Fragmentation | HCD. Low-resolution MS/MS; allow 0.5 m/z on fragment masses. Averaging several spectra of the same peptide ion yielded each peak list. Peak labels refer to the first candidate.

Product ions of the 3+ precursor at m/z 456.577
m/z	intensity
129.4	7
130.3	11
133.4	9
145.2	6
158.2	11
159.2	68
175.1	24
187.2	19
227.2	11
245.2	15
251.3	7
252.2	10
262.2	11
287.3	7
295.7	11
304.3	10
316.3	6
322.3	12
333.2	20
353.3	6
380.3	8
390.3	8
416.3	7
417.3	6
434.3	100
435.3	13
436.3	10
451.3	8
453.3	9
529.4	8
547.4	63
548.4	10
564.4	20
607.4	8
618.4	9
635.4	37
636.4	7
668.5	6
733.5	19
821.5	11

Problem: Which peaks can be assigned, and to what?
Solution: 175.1 y1, 262.2 y2, 333.2 y3, 434.3 y4, 547.4 y5, 733.5 y6, 322.3 b3, 564.4 b5, 635.4 b6, 821.5 b7, 158.2 y1-NH3, 245.2 y2-NH3, 316.3 y3-NH3, 416.3 y4-H2O, 529.4 y5-H2O, 304.3 b3-H2O, 618.4 b6-NH3, 159.2 imm(W), 435.3 y4 isotope, 548.4 y5 isotope, 636.4 b6 isotope

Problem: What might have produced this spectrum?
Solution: ALHNQAWITASR
Match probability: 0.99